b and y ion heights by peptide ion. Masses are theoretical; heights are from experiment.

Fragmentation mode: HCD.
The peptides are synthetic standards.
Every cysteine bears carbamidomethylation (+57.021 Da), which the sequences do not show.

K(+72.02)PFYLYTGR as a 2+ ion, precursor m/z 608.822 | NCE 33
175.119 5 y1+
232.140 4 y2+
298.176 18 b2+
333.188 10 y3+
386.703 1 y6++
445.245 32 b3+
460.237 1 y7++
496.251 32 y4+
508.764 22 y8++
608.308 5 b4+
609.336 49 y5+
721.392 2 b5+
772.399 75 y6+
884.455 1 b6+
919.467 85 y7+
1016.520 100 y8+

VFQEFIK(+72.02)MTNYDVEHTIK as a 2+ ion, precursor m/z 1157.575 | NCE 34
147.113 34 y1+
247.144 36 b2+
260.197 17 y2+
361.245 23 y3+
375.203 77 b3+
498.303 78 y4+
504.245 100 b4+
627.346 56 y5+
651.314 42 b5+
726.414 61 y6+
764.398 19 b6+
841.441 31 y7+
964.514 17 b7+
1004.505 43 y8+
1118.548 35 y9+
1219.595 97 y10+
1350.636 100 y11+
1550.752 84 y12+
1663.836 29 y13+
1810.904 19 y14+

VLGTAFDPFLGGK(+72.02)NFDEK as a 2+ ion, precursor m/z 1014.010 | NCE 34
147.113 12 y1+
213.160 27 b2+
270.181 13 b3+
276.155 13 y2+
371.229 9 b4+
391.182 11 y3+
442.266 6 b5+
538.251 11 y4+
540.272 1 y9++
589.334 2 b6+
652.294 25 y5+
662.333 5 y11++
704.361 5 b7+
852.410 11 y6+
909.431 20 y7+
966.453 66 y8+
1061.567 2 b10+
1079.537 27 y9+
1226.605 10 y10+
1323.658 100 y11+
1438.685 20 y12+
1585.753 11 y13+
1656.790 5 y14+
1814.859 1 y16+

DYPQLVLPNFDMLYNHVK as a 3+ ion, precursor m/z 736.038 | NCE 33
147.113 58 y1+
246.181 17 y2+
279.098 14 b2+
376.150 7 b3+
383.240 28 y3+
387.219 14 y6++
497.283 36 y4+
504.209 9 b4+
617.293 12 b5+
660.346 100 y5+
689.335 89 y11++
745.877 23 y12++
773.430 73 y6+
904.471 65 y7+
915.982 12 y15++
964.509 14 y16++
1019.498 57 y8+
1166.566 38 y9+
1280.609 27 y10+
1377.662 85 y11+
1490.746 23 y12+
1589.814 10 y13+

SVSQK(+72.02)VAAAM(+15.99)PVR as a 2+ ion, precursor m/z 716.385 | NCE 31
175.119 100 y1+
187.108 51 b2+
274.140 6 b3+
274.187 8 y2+
371.240 12 y3+
515.789 5 y9++
518.276 11 y4+
579.795 4 b11++
589.313 30 y5+
602.314 18 b5+
660.350 29 y6+
701.383 3 b6+
731.387 42 y7+
830.455 26 y8+
914.494 2 b9+
1030.571 12 y9+
1158.630 25 y10+
1245.662 12 y11+
1257.651 7 b12+

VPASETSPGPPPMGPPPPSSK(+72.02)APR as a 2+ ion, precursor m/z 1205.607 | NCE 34
175.119 10 y1+
197.128 6 b2+
268.166 4 b3+
272.172 16 y2+
343.209 9 y3+
355.198 6 b4+
484.240 5 b5+
543.325 6 y4+
585.288 5 b6+
672.320 7 b7+
695.861 5 y13++
744.387 56 y14++
792.914 60 y15++
814.442 11 y7+
826.394 10 b9+
869.951 33 y17++
911.495 25 y8+
1008.547 49 y9+
1105.600 100 y10+
1162.621 51 y11+
1293.662 9 y12+
1305.614 5 b14+
1390.715 47 y13+
1487.767 41 y14+
1584.820 35 y15+
1641.842 19 y16+
1738.895 53 y17+
1825.927 9 y18+

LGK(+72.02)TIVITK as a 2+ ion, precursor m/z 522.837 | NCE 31
147.113 100 y1+
171.113 9 b2+
248.160 14 y2+
293.184 1 b5++
361.245 9 y3+
371.229 11 b3+
399.260 1 b7++
437.784 6 y7++
460.313 8 y4+
466.295 1 y8++
472.277 2 b4+
573.397 4 y5+
585.361 2 b5+
674.445 20 y6+
684.429 3 b6+
874.561 6 y7+
898.561 1 b8+
931.582 20 y8+

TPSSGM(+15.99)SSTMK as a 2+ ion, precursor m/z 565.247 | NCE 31
147.113 25 y1+
199.108 57 b2+
278.153 6 y2+
286.140 12 b3+
373.172 2 b4+
379.201 3 y3+
430.193 4 b5+
466.197 3 y9++
466.233 12 y4+
514.723 100 y10++
553.265 15 y5+
577.229 1 b6+
664.261 1 b7+
700.300 4 y6+
757.322 35 y7+
844.354 47 y8+
852.340 1 b9+
931.386 96 y9+
983.381 1 b10+
1028.439 7 y10+

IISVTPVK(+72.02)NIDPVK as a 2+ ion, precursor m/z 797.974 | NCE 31
147.113 14 y1+
227.175 66 b2+
246.181 3 y2+
314.207 37 b3+
343.234 34 y3+
413.276 7 b4+
443.256 2 y7++
458.261 12 y4+
492.790 2 y8++
514.324 10 b5+
541.316 26 y9++
571.345 5 y5+
591.840 15 y10++
685.388 15 y6+
710.445 1 b7+
885.504 14 y7+
984.572 9 y8+
1081.625 100 y9+
1137.688 1 b10+
1182.673 48 y10+
1281.741 11 y11+
1368.773 39 y12+
1481.857 1 y13+

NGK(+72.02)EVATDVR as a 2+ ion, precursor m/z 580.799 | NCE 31
172.072 10 b2+
175.119 87 y1+
274.187 78 y2+
372.188 70 b3+
389.214 12 y3+
444.209 1 b8++
490.262 20 y4+
495.267 6 y8++
501.230 24 b4+
523.777 1 y9++
561.299 84 y5+
600.299 1 b5+
660.367 64 y6+
789.410 100 y7+
989.526 9 y8+
1046.548 1 y9+

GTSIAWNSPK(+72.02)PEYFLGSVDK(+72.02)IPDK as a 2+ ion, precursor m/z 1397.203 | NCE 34
147.113 12 y1+
262.140 15 y2+
359.193 100 y3+
472.277 26 y4+
1453.757 18 y12+

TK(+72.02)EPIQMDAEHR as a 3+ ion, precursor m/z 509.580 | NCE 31
156.593 3 y2++
175.119 100 y1+
256.632 4 y4++
264.637 2 b4++
302.171 51 b2+
312.178 35 y2+
314.146 6 y5++
385.208 12 b6++
431.214 38 b3+
512.258 43 y4+
528.266 45 b4+
548.764 13 y9++
613.285 3 y10++
627.284 46 y5+
641.350 23 b5+
713.343 13 y11++
758.325 33 y6+
769.409 7 b6+
886.384 17 y7+
999.468 6 y8+
1015.477 6 b8+
1096.520 7 y9+

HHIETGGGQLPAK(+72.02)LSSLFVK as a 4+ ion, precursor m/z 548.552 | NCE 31
147.113 100 y1+
197.128 71 y3++
246.181 22 y2+
259.130 12 b4++
275.125 11 b2+
309.653 1 b5++
366.675 22 b7++
393.250 13 y3+
395.186 9 b8++
397.245 12 y7++
459.215 46 b9++
506.296 5 y14+++
506.334 6 y4+
515.757 18 b10++
517.252 7 b4+
525.303 2 y15+++
564.283 12 b11++
581.348 15 y10++
599.802 4 b12++
618.299 2 b5+
675.321 2 b6+
680.398 27 y6+
699.860 7 b13++
732.342 4 b7+
789.364 12 b8+
793.482 15 y7+
902.496 2 y17++
917.422 28 b9+
993.598 5 y8+
1030.506 46 b10+
1064.635 4 y9+
1161.688 14 y10+
1198.596 4 b12+
1398.712 4 b13+